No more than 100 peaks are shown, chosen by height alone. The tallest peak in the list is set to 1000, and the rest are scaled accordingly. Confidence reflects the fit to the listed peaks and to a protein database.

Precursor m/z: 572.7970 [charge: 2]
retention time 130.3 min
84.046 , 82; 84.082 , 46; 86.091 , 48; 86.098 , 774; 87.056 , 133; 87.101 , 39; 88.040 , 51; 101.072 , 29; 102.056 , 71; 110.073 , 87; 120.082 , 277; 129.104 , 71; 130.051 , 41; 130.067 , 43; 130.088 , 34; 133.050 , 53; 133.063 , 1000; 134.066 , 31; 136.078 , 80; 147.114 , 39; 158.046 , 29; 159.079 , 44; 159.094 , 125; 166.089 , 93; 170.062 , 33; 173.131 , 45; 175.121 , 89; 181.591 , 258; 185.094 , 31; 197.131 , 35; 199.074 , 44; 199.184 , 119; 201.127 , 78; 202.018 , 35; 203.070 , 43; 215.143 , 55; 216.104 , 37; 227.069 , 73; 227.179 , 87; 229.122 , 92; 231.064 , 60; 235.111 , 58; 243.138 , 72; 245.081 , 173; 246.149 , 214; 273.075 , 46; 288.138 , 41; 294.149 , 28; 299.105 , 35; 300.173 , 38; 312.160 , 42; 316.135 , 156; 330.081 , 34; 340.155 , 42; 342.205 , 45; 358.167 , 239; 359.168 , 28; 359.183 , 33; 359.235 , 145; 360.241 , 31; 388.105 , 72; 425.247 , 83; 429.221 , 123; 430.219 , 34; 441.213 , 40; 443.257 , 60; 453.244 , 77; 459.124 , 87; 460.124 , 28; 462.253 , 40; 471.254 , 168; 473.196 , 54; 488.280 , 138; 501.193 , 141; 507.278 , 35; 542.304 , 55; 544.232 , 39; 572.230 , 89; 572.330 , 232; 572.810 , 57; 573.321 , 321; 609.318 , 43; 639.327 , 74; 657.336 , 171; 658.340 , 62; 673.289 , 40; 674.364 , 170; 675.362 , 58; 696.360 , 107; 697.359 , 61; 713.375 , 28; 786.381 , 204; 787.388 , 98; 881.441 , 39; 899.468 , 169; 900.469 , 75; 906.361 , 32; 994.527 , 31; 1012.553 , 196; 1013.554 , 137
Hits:
- EDLIWELLN - 0.99
Chemical formula: C53H81N11O17
Intensity explained: 62%
Cleavages seen: 7 of 8
Precursor neutral mass: 1143.579 Da
Specificity: one end was not made by the enzyme
Fragment ions: 133.06 (y1), 246.15 (y2), 359.24 (y3), 488.28 (y4), 674.36 (y5), 245.08 (b2), 358.17 (b3), 471.25 (b4), 657.34 (b5), 786.38 (b6), 899.47 (b7), 1012.55 (b8), 229.12 (y2-NH3), 342.21 (y3-NH3), 227.07 (b2-H2O), 340.16 (b3-H2O), 453.24 (b4-H2O), 639.33 (b5-H2O), 102.06 (a1), 443.26 (a4), 572.81 (precursor^2), 199.18 (int LI-CO), 215.14 (int EL-CO), 227.18 (int LI), 243.14 (int EL), 288.14 (int WE-CO), 300.17 (int IW), 316.14 (int WE), 429.22 (int IWE), 542.30 (int LIWE), 84.05 (immonium E-H2O), 86.10 (immonium L/I), 87.06 (immonium N), 88.04 (immonium D), 159.09 (immonium W), 87.10 (immonium L/I M+1), 134.07 (y1 M+1), 359.17 (b3 M+1), 360.24 (y3 M+1), 658.34 (b5 M+1), 675.36 (y5 M+1), 787.39 (b6 M+1), 900.47 (b7 M+1), 1013.55 (b8 M+1)

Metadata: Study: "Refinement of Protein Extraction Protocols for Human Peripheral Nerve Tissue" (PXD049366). The biological material was derived from Homo sapiens. Conditions of this sample: material: sural nerve tissue, fresh frozen; extract: RIPA buffer then 8 M urea, Bullet Blender; dose: 10000 µg tissue. Proteins were digested with trypsin. Instrument and fragmentation method: Orbitrap Eclipse, HCD.